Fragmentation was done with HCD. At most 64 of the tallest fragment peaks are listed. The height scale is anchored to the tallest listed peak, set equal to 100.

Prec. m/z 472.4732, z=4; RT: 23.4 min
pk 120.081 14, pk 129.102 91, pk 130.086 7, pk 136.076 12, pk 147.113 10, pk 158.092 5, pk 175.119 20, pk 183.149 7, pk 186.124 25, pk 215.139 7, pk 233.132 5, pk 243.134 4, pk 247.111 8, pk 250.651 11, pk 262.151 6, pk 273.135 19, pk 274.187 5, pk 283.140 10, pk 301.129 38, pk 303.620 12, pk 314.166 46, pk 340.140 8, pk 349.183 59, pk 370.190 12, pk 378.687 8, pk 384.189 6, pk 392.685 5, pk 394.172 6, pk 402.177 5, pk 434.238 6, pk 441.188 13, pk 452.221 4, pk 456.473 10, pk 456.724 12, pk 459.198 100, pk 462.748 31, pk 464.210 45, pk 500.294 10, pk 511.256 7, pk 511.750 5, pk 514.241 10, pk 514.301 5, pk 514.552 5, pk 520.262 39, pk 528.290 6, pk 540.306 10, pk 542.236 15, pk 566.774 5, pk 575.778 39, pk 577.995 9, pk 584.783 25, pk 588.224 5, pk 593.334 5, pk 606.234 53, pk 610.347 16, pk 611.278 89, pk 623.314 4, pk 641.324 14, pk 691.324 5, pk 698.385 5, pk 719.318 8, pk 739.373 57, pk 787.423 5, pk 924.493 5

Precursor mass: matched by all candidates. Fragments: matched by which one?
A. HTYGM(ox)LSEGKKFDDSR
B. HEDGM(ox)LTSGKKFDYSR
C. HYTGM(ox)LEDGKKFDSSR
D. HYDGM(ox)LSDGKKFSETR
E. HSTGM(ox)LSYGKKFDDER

C.

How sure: very high
Ions assigned: imm F at 120.081, imm Y at 136.076, y1-NH3 at 158.092, y1 at 175.119, internal GK at 186.124, internal LE-CO at 215.139, internal LE at 243.134, y2 at 262.151, a2 at 273.135, b2 at 301.129, b5²⁺ at 303.620, y3 at 349.183, y6²⁺ at 370.190, b3 at 402.177, y7²⁺ at 434.238, b4-H2O at 441.188, parent-CH4SO⁴⁺ at 456.473, parent-CH4SO⁴⁺ M+1 at 456.724, b4 at 459.198, y8²⁺ at 462.748, y4 at 464.210, y9-H2O²⁺ at 511.256, y9-NH3²⁺ at 511.750, y9²⁺ at 520.262, b5-CH4SO at 542.236, y10-H2O²⁺ at 575.778, y10²⁺ at 584.783, b5-H2O at 588.224, b5 at 606.234, y5 at 611.278, y11²⁺ at 641.324, a6 at 691.324, b6 at 719.318, y6 at 739.373, y8 at 924.493